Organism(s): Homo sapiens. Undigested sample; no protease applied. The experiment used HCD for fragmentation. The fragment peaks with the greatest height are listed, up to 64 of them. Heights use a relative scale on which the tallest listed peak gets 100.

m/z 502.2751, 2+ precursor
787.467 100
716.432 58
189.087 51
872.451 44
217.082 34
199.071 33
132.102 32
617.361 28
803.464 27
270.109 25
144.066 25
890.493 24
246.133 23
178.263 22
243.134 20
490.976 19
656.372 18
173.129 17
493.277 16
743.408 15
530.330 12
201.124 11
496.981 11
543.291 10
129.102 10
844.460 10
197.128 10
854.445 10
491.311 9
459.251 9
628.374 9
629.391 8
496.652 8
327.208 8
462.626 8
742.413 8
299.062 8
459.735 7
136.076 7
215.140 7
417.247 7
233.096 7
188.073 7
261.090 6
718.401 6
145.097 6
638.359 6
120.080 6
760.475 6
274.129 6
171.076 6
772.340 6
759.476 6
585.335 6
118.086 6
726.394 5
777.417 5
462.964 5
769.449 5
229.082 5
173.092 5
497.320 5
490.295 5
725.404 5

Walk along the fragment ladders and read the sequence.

Precursor record: m/z 502.2751 | charge 2+ | neutral mass 1002.536 Da.

Reading from the C-terminal end, the y series starts at water plus a proton (19.018):
y1 132.102: +113.084 = L/I
y ion 617.361: +485.259 = a gap, not read here
y ion 716.432: +99.071 = V
y ion 787.467: +71.035 = A
From the end of the y ladder to the whole peptide (MH+): 216.08 = a gap that may be C + L/I, or D + T, or E + S (this step gives no order)

With a proton (1.007) as the starting point, the b ladder from the N-terminus reads:
b2 217.082: +216.075 = a gap that may be C + L/I, or D + T, or E + S (this step gives no order)
b ion 543.291: +326.209 = a gap, not read here
b ion 656.372: +113.081 = L/I
b ion 743.408: +87.036 = S
b ion 872.451: +129.043 = E
The whole peptide (MH+ - H2O) lies 113.08 above the last b ion, matching L/I

Given the precursor mass, the b ion at 543.291 and the y ion at 617.361 break bonds that are 156.10 apart: R

Result: <gap 216.075>AVRLSEL, incomplete where a mass is shown. I and L are not distinguished.

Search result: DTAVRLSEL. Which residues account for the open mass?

The gap of 216.075 is DT, calculated 216.075.
The whole peptide comes to 1002.535 Da, against 1002.536 measured.

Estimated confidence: 99%
Fragment matches: 787.47: y7; 716.43: y6; 189.09: a2; 872.45: b8; 217.08: b2; 199.07: b2-H2O; 132.10: y1; 617.36: y5; 270.11: b3-H2O; 243.13: y2-H2O; 656.37: b6; 173.13: internal-LS-CO; 493.28: precursor-H2O^2; 743.41: b7; 201.12: internal-LS; 543.29: b5; 854.45: b8-H2O; 628.37: a6; 145.10: internal-TA-CO; 638.36: b6-H2O; 769.45: y7-H2O; 173.09: internal-TA; 725.40: b7-H2O